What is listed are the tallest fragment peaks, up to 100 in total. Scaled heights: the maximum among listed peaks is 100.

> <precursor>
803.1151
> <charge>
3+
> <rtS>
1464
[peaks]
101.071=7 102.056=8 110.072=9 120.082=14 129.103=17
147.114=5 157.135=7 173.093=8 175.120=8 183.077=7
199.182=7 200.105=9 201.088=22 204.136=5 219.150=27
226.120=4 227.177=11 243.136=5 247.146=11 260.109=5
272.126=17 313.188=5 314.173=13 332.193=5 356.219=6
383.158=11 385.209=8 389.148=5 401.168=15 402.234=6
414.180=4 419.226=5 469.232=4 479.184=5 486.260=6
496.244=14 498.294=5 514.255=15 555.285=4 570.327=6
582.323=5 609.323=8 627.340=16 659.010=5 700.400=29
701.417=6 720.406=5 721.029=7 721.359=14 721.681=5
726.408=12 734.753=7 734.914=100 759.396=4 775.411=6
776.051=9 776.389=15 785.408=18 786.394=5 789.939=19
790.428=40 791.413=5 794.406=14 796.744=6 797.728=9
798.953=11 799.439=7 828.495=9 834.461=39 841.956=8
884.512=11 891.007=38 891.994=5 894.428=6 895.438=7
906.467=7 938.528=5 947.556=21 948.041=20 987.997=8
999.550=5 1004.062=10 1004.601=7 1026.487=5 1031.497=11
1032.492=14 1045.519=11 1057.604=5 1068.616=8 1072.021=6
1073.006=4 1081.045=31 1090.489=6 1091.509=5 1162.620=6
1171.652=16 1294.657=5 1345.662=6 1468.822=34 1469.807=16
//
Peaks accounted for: 147.114: y1 +K; 204.136: y2 +G; 332.193: y4 +GA; 419.226: y5 +S; 700.400: y8 +PAL; 828.495: y9 +K; 1057.604: y11 +TQ; 1171.652: y12 +N; 1468.822: y15 +PTV; 734.914: y15^2; 798.953: y16^2 +Q; 834.461: y17^2 +A; 891.007: y18^2 +L; 947.556: y19^2 +L; 1068.616: y21^2 +EL; 201.088: b2 +EA; 272.126: b3 +A; 401.168: b4 +E; 514.255: b5 +L; 627.340: b6 +L; 938.528: b18^2; 129.103: y1-H2O; 726.408: y15-NH3^2; 789.939: y16-H2O^2; 790.428: y16-NH3^2; 183.077: b2-H2O; 383.158: b4-H2O; 496.244: b5-H2O; 609.323: b6-H2O; 102.056: a1; 173.093: a2; 486.260: a5; 199.182: internal-LL-CO; 200.105: internal-AQ; 226.120: internal-QP; 227.177: internal-LL; 243.136: internal-EL; 313.188: internal-LAQ; 314.173: internal-AEL; 356.219: internal-ELL; 385.209: internal-AAEL; 101.071: imm(Q)
Best hit: EAAELLLAQPTVNTQKPALSGAGK
Probability correct: 99%
Could also be: none found
Formula: C105H179N29O35
Share of listed intensity explained: 57%
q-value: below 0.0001
Protein match: C-terminal-processing peptidase S41A (DEACI_0225, A0A8S0W684)
Residues: 374-397
Protein's organism: Acididesulfobacillus acetoxydans
Precursor neutral mass: 2406.323 Da

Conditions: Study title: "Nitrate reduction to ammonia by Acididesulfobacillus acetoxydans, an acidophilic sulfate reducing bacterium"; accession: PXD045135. Sample: Acididesulfobacillus acetoxydans. Conditions of this sample: strain: DSM 29876; material: cells; medium: anoxic basal medium with glycerol and yeast extract; time: mid-exponential phase; treatment: nitrate as electron acceptor (20 mM nitrate). Enzymatic digestion was performed using trypsin. Instrument: Orbitrap Exploris 480; fragmentation: HCD.